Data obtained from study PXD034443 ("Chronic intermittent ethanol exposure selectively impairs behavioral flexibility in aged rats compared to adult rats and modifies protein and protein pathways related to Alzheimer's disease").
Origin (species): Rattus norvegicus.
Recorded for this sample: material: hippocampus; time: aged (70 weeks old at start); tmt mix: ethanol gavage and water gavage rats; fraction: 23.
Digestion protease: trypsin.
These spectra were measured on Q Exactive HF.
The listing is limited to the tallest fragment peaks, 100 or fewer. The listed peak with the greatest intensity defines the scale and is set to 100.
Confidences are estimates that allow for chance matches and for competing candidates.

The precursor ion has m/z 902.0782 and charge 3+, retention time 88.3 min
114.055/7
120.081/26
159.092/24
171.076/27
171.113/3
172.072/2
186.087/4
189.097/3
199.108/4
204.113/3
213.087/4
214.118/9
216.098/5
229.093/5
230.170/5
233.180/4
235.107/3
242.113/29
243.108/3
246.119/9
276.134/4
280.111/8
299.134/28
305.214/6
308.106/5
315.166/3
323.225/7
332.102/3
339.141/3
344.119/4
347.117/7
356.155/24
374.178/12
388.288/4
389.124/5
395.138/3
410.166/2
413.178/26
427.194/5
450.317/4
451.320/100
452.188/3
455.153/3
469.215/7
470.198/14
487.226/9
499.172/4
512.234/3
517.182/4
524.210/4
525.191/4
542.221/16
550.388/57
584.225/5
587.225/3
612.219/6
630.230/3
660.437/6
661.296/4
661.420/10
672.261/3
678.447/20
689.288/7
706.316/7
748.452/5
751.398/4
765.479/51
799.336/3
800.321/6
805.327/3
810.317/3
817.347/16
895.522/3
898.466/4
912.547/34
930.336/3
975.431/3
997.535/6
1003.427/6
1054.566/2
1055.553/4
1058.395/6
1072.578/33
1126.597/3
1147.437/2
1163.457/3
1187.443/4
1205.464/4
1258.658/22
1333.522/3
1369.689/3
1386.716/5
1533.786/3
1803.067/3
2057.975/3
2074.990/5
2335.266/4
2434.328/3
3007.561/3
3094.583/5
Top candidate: [Acetyl]-AGAGGGGC[Carbamidomethyl]PTGGNDFQWC[Carbamidomethyl]FSQVK[TMTpro]
Probability correct: 99%
Competing matches: none
Modified residues: acetylation on the N-terminus, carbamidomethylation on C8, carbamidomethylation on C18 and a TMTpro tag on K23
Elemental formula: C110[13C]7H171N31[15N]2O37S2
Precursor mass error: -0.1 ppm
Matched intensity: 75%
Bond coverage: 17 of 22
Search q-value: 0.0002
From protein: Serine/threonine-protein phosphatase 2A 55 kDa regulatory subunit B delta isoform (Ppp2r2d, P56932)
Residues: 2-24
Taxon: Rattus norvegicus
Order not fixed by the main ion series: P9-D14
Interpreted peaks:
b1	114.055
immonium F	120.081
immonium W	159.092
b2	171.076
PT-CO internal	171.113
GN internal	172.072
GAG internal	186.087
PT internal	199.108
a3	214.118
SQ internal	216.098
GGN internal	229.093
FS internal	235.107
b3	242.113
GAGG internal	243.108
FQ internal	276.134
C[Carbamidomethyl]F-CO internal	280.111
b4	299.134
whole tag	305.214
C[Carbamidomethyl]F internal	308.106
SQV internal	315.166
GGGC[Carbamidomethyl] internal	332.102
GGND internal	344.119
WC[Carbamidomethyl] internal	347.117
b5	356.155
C[Carbamidomethyl]FS internal	395.138
b6	413.178
PTGGN internal	427.194
y1	451.320
b7-H2O	452.188
b7	470.198
PTGGND internal	542.221
y2	550.388
b8-H2O	612.219
b8	630.230
y3-H2O	660.437
y3-NH3	661.420
y3	678.447
y4-NH3	748.452
y4	765.479
b10-H2O	810.317
y5-NH3	895.522
y5	912.547
y6-H2O	1054.566
y6-NH3	1055.553
y6	1072.578
y7	1258.658
y8-NH3	1369.689
y8	1386.716
y9	1533.786
y15-NH3	2057.975
y15	2074.990